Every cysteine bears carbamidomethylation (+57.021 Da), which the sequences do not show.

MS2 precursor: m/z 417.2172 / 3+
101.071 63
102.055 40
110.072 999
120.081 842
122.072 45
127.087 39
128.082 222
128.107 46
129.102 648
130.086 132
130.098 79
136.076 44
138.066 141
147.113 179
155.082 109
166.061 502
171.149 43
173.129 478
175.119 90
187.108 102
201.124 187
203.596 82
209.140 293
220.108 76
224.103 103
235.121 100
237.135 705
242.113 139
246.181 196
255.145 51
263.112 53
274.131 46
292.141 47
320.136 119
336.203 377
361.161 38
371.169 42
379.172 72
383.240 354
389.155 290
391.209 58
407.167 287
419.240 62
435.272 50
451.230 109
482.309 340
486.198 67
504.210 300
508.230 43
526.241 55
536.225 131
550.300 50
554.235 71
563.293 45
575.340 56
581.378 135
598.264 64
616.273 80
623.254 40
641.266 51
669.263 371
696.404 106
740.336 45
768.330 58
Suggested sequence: [Formyl]-HPGSFDVVHVK
Assignment confidence: toss-up, 55%
Could also be: HPGS[Formyl]FDVVHVK, long shot, 30%
Localization is not certain.
Peak labels under the best match:
- 110.07: imm H
- 120.08: imm F
- 127.09: internal PG-CO
- 129.10: y1-H2O
- 130.09: y1-NH3
- 138.07: a1
- 147.11: y1
- 155.08: internal PG
- 166.06: b1
- 209.14: internal VH-CO
- 224.10: internal PGS-H2O
- 235.12: a2
- 237.14: internal VH
- 242.11: internal PGS
- 246.18: y2
- 263.11: b2
- 292.14: a3
- 320.14: b3
- 336.20: internal VVH
- 379.17: a4
- 383.24: y3
- 389.16: b4-H2O
- 407.17: b4
- 435.27: internal VVHV
- 451.23: internal DVVH
- 482.31: y4
- 504.21: internal PGSFD
- 526.24: a5
- 536.23: b5-H2O
- 554.24: b5
- 581.38: y5
- 641.27: a6
- 669.26: b6
- 696.40: y6
- 740.34: a7
- 768.33: b7

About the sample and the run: The biological source of the sample is Homo sapiens. VCaP cells lysed in 5% SDS, trypsin digestion (S-trap), high-pH reverse phase fractionation into 6 fractions, 2 h nanoLC-MS/MS on Q Exactive Plus, label-free quantification with MaxQuant. Digestion was done with trypsin. MS2 spectra: HCD, acquired on Q Exactive Plus.